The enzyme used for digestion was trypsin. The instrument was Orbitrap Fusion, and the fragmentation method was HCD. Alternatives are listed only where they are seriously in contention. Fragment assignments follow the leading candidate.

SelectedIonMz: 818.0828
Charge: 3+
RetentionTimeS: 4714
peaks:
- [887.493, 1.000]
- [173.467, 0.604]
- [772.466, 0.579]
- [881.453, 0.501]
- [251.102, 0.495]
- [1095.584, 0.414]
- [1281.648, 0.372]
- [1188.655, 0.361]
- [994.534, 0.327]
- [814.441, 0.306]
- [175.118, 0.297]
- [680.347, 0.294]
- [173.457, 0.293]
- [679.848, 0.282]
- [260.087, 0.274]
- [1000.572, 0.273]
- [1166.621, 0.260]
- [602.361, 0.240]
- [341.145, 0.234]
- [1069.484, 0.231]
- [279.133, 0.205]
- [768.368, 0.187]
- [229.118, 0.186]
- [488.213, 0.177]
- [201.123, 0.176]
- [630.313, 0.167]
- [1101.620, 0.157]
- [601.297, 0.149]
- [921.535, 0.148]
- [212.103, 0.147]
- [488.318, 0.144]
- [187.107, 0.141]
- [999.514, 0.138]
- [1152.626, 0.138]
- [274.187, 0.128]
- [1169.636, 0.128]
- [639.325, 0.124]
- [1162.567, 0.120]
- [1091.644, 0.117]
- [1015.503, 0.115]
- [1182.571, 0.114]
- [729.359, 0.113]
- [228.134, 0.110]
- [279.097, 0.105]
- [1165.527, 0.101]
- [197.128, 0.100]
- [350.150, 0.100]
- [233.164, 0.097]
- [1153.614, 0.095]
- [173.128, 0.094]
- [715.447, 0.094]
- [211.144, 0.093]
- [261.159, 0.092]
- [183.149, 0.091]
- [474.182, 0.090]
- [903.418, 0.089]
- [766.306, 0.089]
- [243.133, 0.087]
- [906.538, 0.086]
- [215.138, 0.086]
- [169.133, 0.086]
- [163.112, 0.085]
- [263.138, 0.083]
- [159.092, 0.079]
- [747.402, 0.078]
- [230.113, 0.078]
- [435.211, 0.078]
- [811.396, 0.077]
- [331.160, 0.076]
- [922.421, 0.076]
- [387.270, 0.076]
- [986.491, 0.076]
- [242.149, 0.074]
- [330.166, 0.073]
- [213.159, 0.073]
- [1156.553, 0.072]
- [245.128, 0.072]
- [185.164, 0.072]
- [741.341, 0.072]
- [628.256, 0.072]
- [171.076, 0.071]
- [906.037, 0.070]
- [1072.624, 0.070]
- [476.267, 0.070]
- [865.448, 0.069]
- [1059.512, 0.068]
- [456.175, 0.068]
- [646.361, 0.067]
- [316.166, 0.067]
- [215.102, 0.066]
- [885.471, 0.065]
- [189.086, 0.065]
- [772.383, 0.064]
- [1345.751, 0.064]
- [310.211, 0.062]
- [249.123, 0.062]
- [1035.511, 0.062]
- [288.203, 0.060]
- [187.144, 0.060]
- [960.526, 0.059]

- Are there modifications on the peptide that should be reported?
  No reportable modification.

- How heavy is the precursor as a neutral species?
  The m/z less the proton mass (1.00728), all multiplied by 3, is 2451.227 Da.

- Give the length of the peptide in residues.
  It has 22 residues.

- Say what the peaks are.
  y8 at 887.493, y7 at 772.466, a2 at 251.102, y11 at 1188.655, y1 at 175.118, y9 at 1000.572, y5 at 602.361, int. PNE at 341.145, int. PNEF at 488.213, y10 at 1101.620, int. PNEFI at 601.297, y4 at 488.318, y2 at 274.187, int. PNEFIQ at 729.359, b2 at 279.097, y6 at 715.447, b6 at 766.306, y3 at 387.270, int. TID at 330.166

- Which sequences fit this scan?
  DYPNEFIQTGVSTIDGLNTLVR
Assignment confidence: 99%